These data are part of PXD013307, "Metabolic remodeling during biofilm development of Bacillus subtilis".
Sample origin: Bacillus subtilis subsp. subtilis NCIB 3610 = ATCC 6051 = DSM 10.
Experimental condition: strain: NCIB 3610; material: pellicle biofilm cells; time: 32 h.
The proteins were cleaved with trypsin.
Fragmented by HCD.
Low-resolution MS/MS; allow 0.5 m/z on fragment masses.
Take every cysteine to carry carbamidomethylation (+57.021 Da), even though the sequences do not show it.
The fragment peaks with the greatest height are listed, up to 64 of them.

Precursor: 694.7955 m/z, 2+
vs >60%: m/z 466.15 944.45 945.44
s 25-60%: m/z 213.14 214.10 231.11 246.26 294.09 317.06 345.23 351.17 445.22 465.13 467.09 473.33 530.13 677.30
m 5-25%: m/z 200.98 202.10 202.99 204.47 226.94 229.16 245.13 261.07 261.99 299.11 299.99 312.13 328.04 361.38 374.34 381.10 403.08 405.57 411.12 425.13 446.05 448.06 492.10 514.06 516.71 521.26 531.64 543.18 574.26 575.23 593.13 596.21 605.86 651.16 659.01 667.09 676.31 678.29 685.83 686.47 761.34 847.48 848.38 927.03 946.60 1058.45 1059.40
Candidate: SNDEQGVAYMM(+15.99)K
Posterior probability: 55%
Other candidates: SNDEQGVAYM(+15.99)MK (prob. 30%)
The doubt is over which residue is modified.
From protein: Stress response protein YhaX (yhaX, O07539)
Observed mass: 1387.576 Da
Annotation (best match): y2 = 294.09, b3-H2O = 299.11, b3 = 317.06, y3 = 425.13, b5 = 574.26, parent-H2O++ = 685.83